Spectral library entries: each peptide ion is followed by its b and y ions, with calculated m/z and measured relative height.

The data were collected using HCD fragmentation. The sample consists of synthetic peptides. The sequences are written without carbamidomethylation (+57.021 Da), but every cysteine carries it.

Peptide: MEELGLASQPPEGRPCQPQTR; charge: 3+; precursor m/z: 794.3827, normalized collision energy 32
175.119 13 y1
261.090 63 b2
390.133 47 b3
501.278 6 y4
503.217 6 b4
550.275 25 y9^2
560.238 6 b5
663.323 8 y11^2
673.323 5 b6
711.849 100 y12^2
744.360 2 b7
775.878 16 y13^2
789.367 1 y6
819.394 58 y14^2
854.913 88 y15^2
886.420 16 y7
911.455 33 y16^2
939.966 94 y17^2
996.508 28 y18^2
1061.029 16 y19^2
1125.550 2 y20^2

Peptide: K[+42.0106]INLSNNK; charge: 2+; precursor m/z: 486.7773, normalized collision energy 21
147.113 9 y1
261.156 4 y2
284.197 34 b2
375.199 4 y3
398.240 13 b3
462.231 21 y4
511.324 13 b4
575.315 24 y5
598.356 4 b5
689.358 100 y6
712.399 2 b6
802.442 9 y7

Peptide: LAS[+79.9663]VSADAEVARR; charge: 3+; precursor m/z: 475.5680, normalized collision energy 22
175.119 2 y1
185.128 31 b2
251.166 1 y4^2
351.206 16 y6^2
352.127 7 b3
408.720 3 y7^2
444.238 10 y8^2
487.754 75 y9^2
537.289 30 y10^2
620.788 100 y11^2
656.306 29 y12^2
701.405 1 y6
724.291 1 b7

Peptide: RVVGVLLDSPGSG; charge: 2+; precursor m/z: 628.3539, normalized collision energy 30
163.071 10 y2
220.093 3 y3
256.177 3 b2
312.713 2 b6^2
317.146 100 y4
355.245 5 b3
369.255 4 b7^2
404.178 15 y5
412.267 2 b4
426.769 3 b8^2
470.285 4 b9^2
511.335 23 b5
519.205 1 y6
547.322 2 b11^2
624.419 26 b6
632.289 2 y7
737.503 23 b7
745.373 3 y8
852.530 52 b8
939.562 82 b9
1093.636 7 b11

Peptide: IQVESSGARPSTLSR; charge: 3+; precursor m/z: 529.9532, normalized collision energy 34
175.119 36 y1
242.150 35 b2
262.151 5 y2
330.687 2 y6^2
341.218 3 b3
375.235 3 y3
408.738 2 y7^2
444.257 2 y8^2
472.767 9 y9^2
476.283 2 y4
516.283 12 y10^2
559.799 45 y11^2
563.315 3 y5
607.312 1 b12^2
624.321 47 y12^2
660.367 45 y6
673.855 100 y13^2
707.370 2 b14^2
737.884 20 y14^2
928.485 7 b9
1213.617 2 b12

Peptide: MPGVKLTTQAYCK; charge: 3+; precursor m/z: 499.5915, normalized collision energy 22
229.101 2 b2
307.143 2 y2
470.207 2 y3
478.765 1 b9^2
541.244 5 y4
556.792 2 y9^2
634.837 23 y11^2
669.302 3 y5
683.363 100 y12^2
770.350 1 y6
871.398 2 y7

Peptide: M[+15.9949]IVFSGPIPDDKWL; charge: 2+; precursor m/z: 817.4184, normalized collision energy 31
132.102 3 y1
261.127 68 b2
318.181 10 y2
360.195 100 b3
446.276 9 y3
507.264 9 b4
561.303 9 y4
594.296 6 b5
651.317 4 b6
676.330 2 y5
748.370 3 b7
773.383 81 y6
861.454 7 b8
886.467 1 y7
983.520 8 y8
1040.541 15 y9
1127.573 17 y10
1274.642 20 y11
1373.710 13 y12

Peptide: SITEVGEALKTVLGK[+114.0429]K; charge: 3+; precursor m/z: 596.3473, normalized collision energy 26
201.123 15 b2
302.171 3 b3
431.214 2 b4
446.272 3 y3
530.282 1 b5
559.356 6 y4
600.869 1 y10^2
629.380 13 y11^2
678.914 14 y12^2
743.435 13 y13^2
759.472 2 y6
793.959 100 y14^2

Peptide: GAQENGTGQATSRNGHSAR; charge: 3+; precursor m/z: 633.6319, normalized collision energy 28
129.066 12 b2
257.124 17 b3
386.167 9 b4
442.726 3 y8^2
493.250 5 y9^2
500.210 3 b5
528.768 7 y10^2
592.798 4 y11^2
621.308 32 y12^2
671.832 20 y13^2
700.343 66 y14^2
757.364 90 y15^2
821.886 100 y16^2
827.370 3 b17^2
885.915 15 y17^2

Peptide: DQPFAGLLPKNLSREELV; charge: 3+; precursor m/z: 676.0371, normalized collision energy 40
118.086 7 y1
231.170 4 y2
244.093 36 b2
534.298 7 b10^2
544.309 4 y9^2
592.835 17 y10^2
645.357 4 y5
649.377 5 y11^2
729.357 2 b7
732.389 11 y6
734.430 5 y13^2
769.949 7 y14^2
843.483 6 y15^2
845.473 11 y7
892.009 8 y16^2
959.516 27 y8
1067.588 6 b10
1087.611 8 y9
1184.663 100 y10
1297.747 14 y11
1410.832 2 y12
1467.853 4 y13

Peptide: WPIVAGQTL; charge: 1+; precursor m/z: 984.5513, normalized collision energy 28
233.150 4 y2
284.139 30 b2
361.208 3 y3
397.223 80 b3
418.230 3 y4
489.267 12 y5
496.292 100 b4
567.329 75 b5
588.335 34 y6
624.350 30 b6
752.409 67 b7
798.472 36 y8
853.457 35 b8

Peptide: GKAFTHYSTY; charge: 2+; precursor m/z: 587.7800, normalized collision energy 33
182.081 69 y1
186.124 100 b2
257.161 29 b3
283.129 68 y2
321.672 11 b6^2
370.161 9 y3
403.203 10 b7^2
404.229 11 b4
446.719 19 b8^2
497.243 9 b9^2
505.277 6 b5
533.224 5 y4
559.269 5 y9^2
642.336 52 b6
670.283 41 y5
771.331 22 y6
805.399 28 b7
892.431 26 b8
918.399 31 y7
989.436 80 y8
993.479 14 b9

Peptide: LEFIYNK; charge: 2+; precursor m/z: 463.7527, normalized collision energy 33
147.113 20 y1
243.134 62 b2
261.156 92 y2
390.202 18 b3
424.219 100 y3
537.303 26 y4
684.372 61 y5
813.414 23 y6